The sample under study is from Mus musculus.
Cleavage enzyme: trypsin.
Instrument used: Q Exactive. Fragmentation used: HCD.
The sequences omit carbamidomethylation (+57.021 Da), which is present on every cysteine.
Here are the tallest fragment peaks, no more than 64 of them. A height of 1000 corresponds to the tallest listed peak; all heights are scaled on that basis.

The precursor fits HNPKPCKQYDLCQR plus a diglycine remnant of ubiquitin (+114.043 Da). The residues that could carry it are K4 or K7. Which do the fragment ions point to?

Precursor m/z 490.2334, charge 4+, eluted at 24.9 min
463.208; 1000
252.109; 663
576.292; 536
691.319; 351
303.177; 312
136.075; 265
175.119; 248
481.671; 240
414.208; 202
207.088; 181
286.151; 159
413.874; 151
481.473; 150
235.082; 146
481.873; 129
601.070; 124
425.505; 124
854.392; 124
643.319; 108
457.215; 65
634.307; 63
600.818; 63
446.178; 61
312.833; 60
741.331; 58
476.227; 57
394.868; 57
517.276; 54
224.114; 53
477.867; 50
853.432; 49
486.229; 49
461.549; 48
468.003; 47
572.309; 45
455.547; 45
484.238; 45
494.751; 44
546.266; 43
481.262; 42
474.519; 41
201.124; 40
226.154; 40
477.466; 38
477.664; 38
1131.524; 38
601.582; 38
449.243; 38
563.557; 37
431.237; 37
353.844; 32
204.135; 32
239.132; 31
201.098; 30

The location is K7: HNPKPCK[GG]QYDLCQR. Ion evidence (b4++ at 239.132 and y10++ at 741.331) fits K7, not K4.

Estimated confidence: 95%
Peak annotations:
m/z 175.119: y1+
m/z 303.177: y2+
m/z 463.208: y3+
m/z 576.292: y4+
m/z 691.319: y5+
m/z 741.331: y10++
m/z 252.109: b2+
m/z 239.132: b4++
m/z 634.307: b9++
m/z 461.549: b10+++
m/z 286.151: y2-NH3+
m/z 446.178: y3-NH3+
m/z 235.082: b2-NH3+
m/z 224.114: a2+
m/z 226.154: internal PK
m/z 853.432: internal PKPCK[GG]Q
m/z 136.075: immonium Y